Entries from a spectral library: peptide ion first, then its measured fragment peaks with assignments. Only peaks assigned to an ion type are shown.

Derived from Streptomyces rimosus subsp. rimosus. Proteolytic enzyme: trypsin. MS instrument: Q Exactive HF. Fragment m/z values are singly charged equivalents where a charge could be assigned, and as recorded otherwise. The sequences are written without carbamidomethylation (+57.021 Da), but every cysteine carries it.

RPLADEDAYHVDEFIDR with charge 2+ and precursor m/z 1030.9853
157.109  10 = y1-H2O
175.119  79 = y1
254.163  14 = b2
550.300  20 = y4
553.311  50 = b5
679.343  67 = y5
756.351  11 = b13 2+
797.379  60 = b7
1021.987  71 = parent-H2O 2+
1264.602  63 = y10
1364.627  10 = b12-H2O
1382.636  54 = b12
1508.667  41 = y12
1658.743  11 = b14
1886.863  58 = b16
1904.874  22 = y16
2060.967  1000 = parent
Conf.: firm

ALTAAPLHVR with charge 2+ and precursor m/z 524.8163
74.061  140 = imm(T)
86.097  818 = imm(L/I)
110.072  569 = imm(H)
112.088  51 = imm(R-NH3)
141.103  44 = AP-CO internal
145.098  66 = TA-CO internal
155.082  208 = TA-H2O internal
157.134  447 = a2
158.092  68 = y1-NH3
169.098  69 = AP internal
173.093  162 = TA internal
175.120  355 = y1
183.150  48 = PL-CO internal
185.129  256 = b2
211.145  50 = PL internal
226.119  63 = TAA-H2O internal
244.129  83 = TAA internal
251.151  59 = LH internal
268.166  152 = b3-H2O
274.188  45 = y2
286.177  102 = b3
339.203  91 = b4-H2O
411.251  62 = y3
621.385  1000 = y5
692.423  390 = y6
763.460  251 = y7
864.508  368 = y8
Conf.: firm

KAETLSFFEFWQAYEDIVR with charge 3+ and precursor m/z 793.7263
175.119  164 = y1
201.124  52 = LS internal
207.113  38 = SF-CO internal
229.118  46 = DI internal
235.107  41 = SF internal
274.188  54 = y2
277.119  83 = FE internal
306.161  41 = FW-CO internal
315.146  64 = WQ internal
329.182  43 = b3
334.156  65 = FW internal
387.272  178 = y3
408.141  42 = YED internal
413.203  36 = b4-NH3
424.186  43 = FFE internal
502.302  161 = y4
543.318  53 = b5
631.343  231 = y5
777.415  183 = b7
865.444  1000 = y7
924.485  129 = b8
976.478  296 = y8-NH3
993.503  474 = y8
1035.519  82 = b9-H2O
1053.527  360 = b9
1179.582  208 = y9
1182.585  87 = b10-H2O
1200.597  324 = b10
1326.653  77 = y10
1386.675  59 = b11
Conf.: firm

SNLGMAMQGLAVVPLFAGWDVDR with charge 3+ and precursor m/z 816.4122
171.113  19 = LG internal
175.119  101 = y1
183.150  130 = PL-CO internal
197.129  13 = VP internal
202.083  101 = b2
211.145  112 = PL internal
242.151  11 = GLA internal
260.107  16 = MQ internal
315.167  26 = b3
341.219  12 = GLAV internal
355.162  14 = b4-NH3
358.213  48 = PLF internal
359.138  11 = GWD internal
372.189  28 = b4
389.215  83 = y3
429.250  15 = PLFA internal
503.230  17 = b5
504.241  38 = y4
557.241  29 = b6-NH3
574.267  25 = b6
688.278  14 = b7-NH3
690.321  51 = y5
705.310  18 = b7
747.343  213 = y6
818.380  178 = y7
833.362  14 = b8
872.382  12 = b9-H2O
873.353  28 = b9-NH3
890.387  72 = b9
965.449  279 = y8
986.446  36 = b10-NH3
1003.470  51 = b10
1056.500  18 = b11-H2O
1057.486  65 = b11-NH3
1074.510  106 = b11
1078.533  89 = y9
1156.560  66 = b12-NH3
1173.579  26 = b12
1175.587  1000 = y10
1274.656  90 = y11
1373.724  38 = y12
1444.761  27 = y13
Conf.: firm

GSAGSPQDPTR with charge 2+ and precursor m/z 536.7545
84.045  32 = imm(Q-NH3)
101.071  54 = imm(Q)
112.088  29 = imm(R-NH3)
117.067  30 = a2
145.061  86 = b2
158.093  35 = y1-NH3
159.077  29 = SA internal
167.081  28 = SP-H2O internal
175.119  275 = y1
185.093  135 = SP internal
198.088  159 = b3-H2O
216.098  71 = b3
226.119  34 = PQ internal
273.120  35 = b4
341.146  56 = PQD internal
342.143  78 = b5-H2O
360.152  38 = b5
373.221  396 = y3
420.205  59 = y8-H2O 2+
488.247  77 = y4
616.302  59 = y5
713.360  1000 = y6
782.383  71 = y7-H2O
800.386  49 = y7
839.397  40 = y8-H2O
857.414  154 = y8
Conf.: firm